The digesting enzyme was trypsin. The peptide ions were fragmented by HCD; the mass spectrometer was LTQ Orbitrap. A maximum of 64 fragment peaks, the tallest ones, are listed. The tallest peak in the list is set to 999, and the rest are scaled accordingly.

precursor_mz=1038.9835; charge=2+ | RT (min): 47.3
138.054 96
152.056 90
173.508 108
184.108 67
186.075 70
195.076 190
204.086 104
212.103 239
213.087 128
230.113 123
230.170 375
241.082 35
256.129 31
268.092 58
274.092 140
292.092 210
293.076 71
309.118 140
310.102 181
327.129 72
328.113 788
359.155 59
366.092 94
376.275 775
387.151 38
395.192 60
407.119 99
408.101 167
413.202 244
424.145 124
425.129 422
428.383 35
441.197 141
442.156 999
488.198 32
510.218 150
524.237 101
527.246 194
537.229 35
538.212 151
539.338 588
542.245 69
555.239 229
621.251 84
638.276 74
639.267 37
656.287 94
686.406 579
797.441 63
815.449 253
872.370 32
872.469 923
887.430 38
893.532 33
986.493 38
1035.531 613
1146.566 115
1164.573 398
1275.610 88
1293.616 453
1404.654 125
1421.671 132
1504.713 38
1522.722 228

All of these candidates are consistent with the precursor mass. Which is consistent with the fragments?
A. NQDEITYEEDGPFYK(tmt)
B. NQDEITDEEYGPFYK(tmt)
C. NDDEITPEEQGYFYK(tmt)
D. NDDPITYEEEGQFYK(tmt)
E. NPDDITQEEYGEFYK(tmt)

Choose E, NPDDITQEEYGEFYK(tmt).

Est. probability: 99%
Fragment annotation: 442.16 = b4, 872.47 = y5, 328.11 = internal PDD, 376.28 = y1, 1035.53 = y6, 539.34 = y2, 686.41 = y3, 1293.62 = y8, 425.13 = b4-NH3, 1164.57 = y7, 230.17 = intact tag, 815.45 = y4, 212.10 = b2, 555.24 = b5, 1522.72 = y10, 527.25 = a5, 195.08 = b2-NH3, 310.10 = b3-NH3, 538.21 = b5-NH3, 441.20 = internal PDDI, 309.12 = b3-H2O, 1421.67 = y9, 213.09 = internal PD, 1404.65 = y9-NH3, 424.15 = b4-H2O, 230.11 = internal TQ, 1146.57 = y7-H2O, 656.29 = b6, 1275.61 = y8-H2O, 638.28 = b6-H2O, 327.13 = b3, 542.25 = internal PDDIT, 184.11 = a2, 797.44 = y4-H2O, 359.16 = internal TQE, 1504.71 = y10-H2O, 387.15 = internal QEE, 537.23 = b5-H2O, 488.20 = internal TQEE